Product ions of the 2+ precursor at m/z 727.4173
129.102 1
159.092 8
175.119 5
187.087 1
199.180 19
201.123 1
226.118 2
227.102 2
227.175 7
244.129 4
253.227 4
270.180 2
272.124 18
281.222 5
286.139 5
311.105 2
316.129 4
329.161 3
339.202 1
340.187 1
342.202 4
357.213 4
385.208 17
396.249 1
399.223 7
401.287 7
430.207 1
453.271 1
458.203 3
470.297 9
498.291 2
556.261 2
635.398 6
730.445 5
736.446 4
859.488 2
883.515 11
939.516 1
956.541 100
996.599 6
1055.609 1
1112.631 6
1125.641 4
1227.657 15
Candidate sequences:
- LIDGVPETLDLLR | 99%
Molecular formula: C65H112N16O21; Monoisotopic mass: 1452.8188 Da; Mass error: +0.9 ppm; Bond coverage: 8 of 12; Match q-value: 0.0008; Order not fixed by the main ion series: T8-D10
Annotation:
175.119	y1
199.180	a2
227.102	internal PE
227.175	b2
272.124	internal DGV
286.139	internal IDG
342.202	b3
357.213	y6-17(2+)
385.208	internal IDGV
399.223	b4
401.287	y3
470.297	a5
498.291	b5
556.261	internal PETLD
730.445	y6
859.488	y7
939.516	y8-17
956.541	y8
1055.609	y9
1112.631	y10
1227.657	y11

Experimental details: Organism: Nicotiana benthamiana. Conditions of this sample: material: leaf; extract: streptavidin-enriched biotinylated proteins; treatment: biotin labelling; method: Q Exactive HF, top7; pooled peak list. For digestion, trypsin was used. Multiply charged fragments may be listed at their singly charged m/z, since the data were charge-deconvoluted.